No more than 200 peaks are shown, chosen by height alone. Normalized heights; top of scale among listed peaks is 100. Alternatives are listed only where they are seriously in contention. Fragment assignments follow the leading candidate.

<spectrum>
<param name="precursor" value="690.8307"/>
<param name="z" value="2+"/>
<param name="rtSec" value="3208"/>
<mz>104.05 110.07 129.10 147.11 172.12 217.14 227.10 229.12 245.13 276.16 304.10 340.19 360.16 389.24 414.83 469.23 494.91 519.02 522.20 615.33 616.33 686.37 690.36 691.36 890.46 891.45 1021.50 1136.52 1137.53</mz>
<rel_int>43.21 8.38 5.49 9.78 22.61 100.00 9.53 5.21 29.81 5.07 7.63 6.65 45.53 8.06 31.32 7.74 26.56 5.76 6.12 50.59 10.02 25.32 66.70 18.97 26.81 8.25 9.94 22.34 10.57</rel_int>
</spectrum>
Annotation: 147.11 -> y(1) | 276.16 -> y(2) | 389.24 -> y(3) | 615.33 -> y(5) | 686.37 -> y(6) | 890.46 -> y(8) | 1021.50 -> y(9) | 1136.52 -> y(10) | 245.13 -> b(2) | 360.16 -> b(3) | 129.10 -> y(1)-H2O | 217.14 -> a(2) | 227.10 -> internal-PE | 229.12 -> internal-LD | 304.10 -> internal-DMG | 340.19 -> internal-PEI | 469.23 -> internal-PEIE | 104.05 -> Imm-M | 616.33 -> y(5) iso1 | 1137.53 -> y(10) iso1
Top candidate: MLDMGFAPEIEK
Chance of being right: 0.99
Mods: none | Molecular formula: C61H97N13O19S2 | Error: +0.2 ppm | Intensity explained: 69% | Bond coverage: 8 of 11 | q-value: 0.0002

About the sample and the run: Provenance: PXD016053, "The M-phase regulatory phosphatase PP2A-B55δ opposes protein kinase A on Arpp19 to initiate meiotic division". Sample species: Xenopus laevis. The study asks which phosphatase dephosphorylates Arpp19 at serine 109 to release Xenopus oocytes from prophase arrest in response to progesterone, and identifies PP2A-B55δ. Proteomic analysis by LC-MS/MS was used in support of this work. Peptides were generated by digestion with trypsin. Instrument of acquisition: Q Exactive Plus.